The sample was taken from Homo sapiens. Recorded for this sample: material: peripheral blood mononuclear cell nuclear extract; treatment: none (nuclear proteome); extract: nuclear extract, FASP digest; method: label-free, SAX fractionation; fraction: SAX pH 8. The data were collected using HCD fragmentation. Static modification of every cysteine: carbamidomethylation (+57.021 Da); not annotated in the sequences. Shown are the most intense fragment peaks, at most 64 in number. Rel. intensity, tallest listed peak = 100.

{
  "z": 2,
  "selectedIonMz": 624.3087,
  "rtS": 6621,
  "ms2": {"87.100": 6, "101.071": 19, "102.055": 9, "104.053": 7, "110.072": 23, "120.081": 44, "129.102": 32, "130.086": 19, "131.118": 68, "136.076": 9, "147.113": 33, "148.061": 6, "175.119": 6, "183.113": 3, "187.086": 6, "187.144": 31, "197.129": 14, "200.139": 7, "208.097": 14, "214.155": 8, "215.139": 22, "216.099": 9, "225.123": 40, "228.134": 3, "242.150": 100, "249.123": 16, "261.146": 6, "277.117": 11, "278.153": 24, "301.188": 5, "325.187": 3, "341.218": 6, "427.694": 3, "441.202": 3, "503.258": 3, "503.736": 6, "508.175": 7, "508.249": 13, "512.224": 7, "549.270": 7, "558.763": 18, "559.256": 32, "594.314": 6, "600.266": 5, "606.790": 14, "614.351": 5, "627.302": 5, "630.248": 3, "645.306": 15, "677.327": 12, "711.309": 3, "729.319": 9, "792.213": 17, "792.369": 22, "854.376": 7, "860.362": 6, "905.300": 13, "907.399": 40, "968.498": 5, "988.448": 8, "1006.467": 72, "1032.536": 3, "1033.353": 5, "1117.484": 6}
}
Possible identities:
  LQVDFHTEMK: 99%
Mods: none
Monoisotopic mass: 1246.6016 Da
Precursor error: +1.0 ppm
Matched intensity: 59%
Measured neutral mass: 1246.603 Da
Fragment annotation: 147.113 = y1 | 278.153 = y2 | 645.306 = y5 | 792.369 = y6 | 907.399 = y7 | 1006.467 = y8 | 503.736 = y8(2+) | 242.150 = b2 | 341.218 = b3 | 129.102 = y1-H2O | 130.086 = y1-NH3 | 988.448 = y8-H2O | 558.763 = y9-H2O(2+) | 559.256 = y9-NH3(2+) | 225.123 = b2-NH3 | 214.155 = a2 | 200.139 = QV-CO internal | 228.134 = QV internal | 101.071 = immonium Q | 102.055 = immonium E | 104.053 = immonium M | 110.072 = immonium H | 120.081 = immonium F